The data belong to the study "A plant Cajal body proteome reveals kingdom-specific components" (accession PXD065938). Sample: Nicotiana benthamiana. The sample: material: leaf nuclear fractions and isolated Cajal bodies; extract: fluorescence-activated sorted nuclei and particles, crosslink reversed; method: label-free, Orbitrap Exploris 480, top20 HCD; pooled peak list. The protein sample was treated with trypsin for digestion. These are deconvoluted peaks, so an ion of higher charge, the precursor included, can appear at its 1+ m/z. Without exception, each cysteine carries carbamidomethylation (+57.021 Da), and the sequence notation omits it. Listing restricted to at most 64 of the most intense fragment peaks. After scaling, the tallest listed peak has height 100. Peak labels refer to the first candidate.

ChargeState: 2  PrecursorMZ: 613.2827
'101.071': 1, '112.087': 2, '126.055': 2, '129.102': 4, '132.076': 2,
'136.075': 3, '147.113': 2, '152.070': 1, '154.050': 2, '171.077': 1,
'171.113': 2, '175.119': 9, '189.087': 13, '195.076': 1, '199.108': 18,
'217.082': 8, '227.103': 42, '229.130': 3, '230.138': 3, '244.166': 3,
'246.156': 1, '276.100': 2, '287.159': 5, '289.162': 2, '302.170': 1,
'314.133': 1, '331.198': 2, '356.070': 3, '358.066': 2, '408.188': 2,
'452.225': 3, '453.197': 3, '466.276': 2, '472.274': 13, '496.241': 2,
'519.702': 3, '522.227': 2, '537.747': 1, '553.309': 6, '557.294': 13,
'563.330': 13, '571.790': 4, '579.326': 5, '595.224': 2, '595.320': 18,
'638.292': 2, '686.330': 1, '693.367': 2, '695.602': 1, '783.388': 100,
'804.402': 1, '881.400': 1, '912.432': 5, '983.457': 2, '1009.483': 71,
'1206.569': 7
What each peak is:
m/z 147.113: y1 +K
m/z 244.166: y2 +P
m/z 331.198: y3 +S
m/z 557.294: y5 +PE
m/z 686.330: y6 +E
m/z 783.388: y7 +P
m/z 912.432: y8 +E
m/z 1009.483: y9 +P
m/z 217.082: b2 +SE
m/z 314.133: b3 +P
m/z 129.102: y1-H2O
m/z 496.241: y9-H2O^2+
m/z 189.087: a2
m/z 199.108: int. EP-CO
m/z 227.103: int. EP
m/z 453.197: int. EPEP
Assignment: SEPEPEPESPK
Confidence: almost certain, 99%
Calculated monoisotopic mass: 1224.5510 Da
Precursor error: -0.1 ppm
Explained intensity: 68%
Cleavages seen: 8 of 10
Order taken from the database: S1-E2, P7-E8